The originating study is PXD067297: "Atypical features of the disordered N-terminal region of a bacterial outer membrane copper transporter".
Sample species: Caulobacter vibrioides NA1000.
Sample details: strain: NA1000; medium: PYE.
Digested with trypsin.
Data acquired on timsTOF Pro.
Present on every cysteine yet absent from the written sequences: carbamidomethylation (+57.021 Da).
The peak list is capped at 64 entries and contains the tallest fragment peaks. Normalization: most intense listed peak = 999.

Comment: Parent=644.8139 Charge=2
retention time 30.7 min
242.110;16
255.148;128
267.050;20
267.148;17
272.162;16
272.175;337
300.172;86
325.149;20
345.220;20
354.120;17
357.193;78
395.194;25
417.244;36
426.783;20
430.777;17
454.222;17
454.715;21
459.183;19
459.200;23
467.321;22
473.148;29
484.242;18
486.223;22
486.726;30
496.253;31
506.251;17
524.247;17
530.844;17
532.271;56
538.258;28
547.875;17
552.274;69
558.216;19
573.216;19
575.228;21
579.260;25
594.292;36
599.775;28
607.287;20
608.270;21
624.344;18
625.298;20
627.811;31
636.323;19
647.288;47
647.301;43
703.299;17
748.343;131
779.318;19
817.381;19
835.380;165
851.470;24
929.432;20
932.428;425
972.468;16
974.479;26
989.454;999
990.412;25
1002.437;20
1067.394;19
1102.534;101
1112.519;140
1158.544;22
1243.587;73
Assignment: WIGPSTDDEIR
Probability: 99%
Modifications: none | Monoisotopic mass: 1287.6095 Da | Error: +2.9 ppm | Share of listed intensity explained: 64% | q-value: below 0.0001 | Protein: Ferrochelatase (hemH, B8GW40) | Species: Caulobacter vibrioides | Order not fixed by the main ion series: E9-R11
Peaks accounted for:
a2	272.175
b2	300.172
b3	357.193
y3	417.244
y9-H2O²⁺	486.223
y9-NH3²⁺	486.726
y4	532.271
y5	647.301
y6	748.343
y7-H2O	817.381
y7	835.380
y8	932.428
y9	989.454
y10	1102.534